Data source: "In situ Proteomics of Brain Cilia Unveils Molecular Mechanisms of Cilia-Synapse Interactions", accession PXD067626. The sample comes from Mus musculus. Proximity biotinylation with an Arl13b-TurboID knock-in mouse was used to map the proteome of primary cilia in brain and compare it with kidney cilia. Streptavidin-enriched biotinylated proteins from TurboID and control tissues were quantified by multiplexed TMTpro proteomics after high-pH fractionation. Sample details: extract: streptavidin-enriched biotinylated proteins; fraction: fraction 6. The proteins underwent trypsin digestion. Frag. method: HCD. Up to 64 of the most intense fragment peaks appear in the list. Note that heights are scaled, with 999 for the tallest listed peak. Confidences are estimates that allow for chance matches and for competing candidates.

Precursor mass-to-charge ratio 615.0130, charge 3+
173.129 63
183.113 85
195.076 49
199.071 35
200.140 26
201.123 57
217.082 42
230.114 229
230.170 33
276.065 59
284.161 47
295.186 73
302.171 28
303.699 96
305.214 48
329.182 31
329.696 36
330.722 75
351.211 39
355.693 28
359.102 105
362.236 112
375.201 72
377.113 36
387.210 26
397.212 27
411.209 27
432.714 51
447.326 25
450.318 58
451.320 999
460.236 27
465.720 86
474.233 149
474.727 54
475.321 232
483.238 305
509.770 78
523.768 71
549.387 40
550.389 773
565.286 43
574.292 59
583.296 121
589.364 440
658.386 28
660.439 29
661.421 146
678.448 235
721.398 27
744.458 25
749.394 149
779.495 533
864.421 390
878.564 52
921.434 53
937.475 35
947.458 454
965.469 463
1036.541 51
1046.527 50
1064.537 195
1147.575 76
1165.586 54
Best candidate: [TMTpro]-GLNC[Carbamidomethyl]DTVTQVK[TMTpro]
ID confidence: 0.99
Modifications: a TMTpro tag on the N-terminus, carbamidomethylation on C4 and a TMTpro tag on K11 | Elemental formula: C66[13C]14H137N17[15N]4O25S | Calculated mass: 1842.0166 Da | Explained intensity: 77% | Bonds covered: 10 of 10 | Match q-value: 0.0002 | Source protein: Plexin-A1 (Plxna1, P70206) | Location: 1520-1530 | Protein's organism: Mus musculus | Precursor neutral mass: 1842.017 Da
Peak assignments:
m/z 451.32: y1
m/z 550.39: y2
m/z 779.50: y4
m/z 965.47: b6
m/z 947.46: b6-18
m/z 589.36: b3
m/z 864.42: b5
m/z 678.45: y3
m/z 475.32: b2
m/z 230.11: int. TQ
m/z 1064.54: b7
m/z 749.39: b4
m/z 661.42: y3-17
m/z 362.24: b1
m/z 359.10: int. C[Carbamidomethyl]DT-18
m/z 183.11: int. TV-18
m/z 1147.58: b8-18
m/z 173.13: int. TV-28
m/z 276.07: int. C[Carbamidomethyl]D
m/z 201.12: int. TV
m/z 1165.59: b8
m/z 878.56: y5
m/z 1036.54: a7
m/z 1046.53: b7-18
m/z 305.21: tag ion
m/z 284.16: int. TVT-18
m/z 217.08: int. DT
m/z 377.11: int. C[Carbamidomethyl]DT
m/z 199.07: int. DT-18
m/z 937.48: a6
m/z 329.18: int. VTQ
m/z 660.44: y3-18
m/z 302.17: int. TVT
m/z 721.40: a4
m/z 447.33: a2